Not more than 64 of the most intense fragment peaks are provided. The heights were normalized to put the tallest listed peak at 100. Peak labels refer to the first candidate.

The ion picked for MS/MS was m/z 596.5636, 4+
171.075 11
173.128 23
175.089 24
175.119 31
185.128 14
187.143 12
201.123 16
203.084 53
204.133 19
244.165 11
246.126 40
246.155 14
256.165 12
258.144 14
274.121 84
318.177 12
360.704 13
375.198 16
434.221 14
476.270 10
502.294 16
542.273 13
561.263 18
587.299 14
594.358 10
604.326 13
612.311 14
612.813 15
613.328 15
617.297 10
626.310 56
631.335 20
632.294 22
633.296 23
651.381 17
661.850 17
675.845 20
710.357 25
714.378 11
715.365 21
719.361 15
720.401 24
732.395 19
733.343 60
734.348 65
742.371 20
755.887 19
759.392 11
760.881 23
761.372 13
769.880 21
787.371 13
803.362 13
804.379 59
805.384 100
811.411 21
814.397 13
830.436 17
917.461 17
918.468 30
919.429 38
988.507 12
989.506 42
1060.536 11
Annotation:
* 476.270 = y4
* 604.326 = y5
* 732.395 = y6
* 542.273 = b4
* 626.310 = b11(2+)
* 675.845 = b12(2+)
* 719.361 = b13(2+)
* 769.880 = b14(2+)
* 258.144 = y2-H2O
* 587.299 = y5-NH3
* 714.378 = y6-H2O
* 715.365 = y6-NH3
* 617.297 = b11-H2O(2+)
* 710.357 = b13-H2O(2+)
* 760.881 = b14-H2O(2+)
* 761.372 = b14-NH3(2+)
Candidates, best first:
- [+57.0215]-RQAEQEGRPAAVSTLQQSLEK (15%)
- RQAE[+57.0215]QEGRPAAVSTLQQSLEK (15%)
Localization is not certain.

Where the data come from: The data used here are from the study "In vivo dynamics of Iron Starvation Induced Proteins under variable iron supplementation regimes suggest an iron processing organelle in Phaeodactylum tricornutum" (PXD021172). The sample was sourced from Phaeodactylum tricornutum. Experimental condition: material: cells. Enzyme used for proteolysis: trypsin. The instrument was Q Exactive Plus.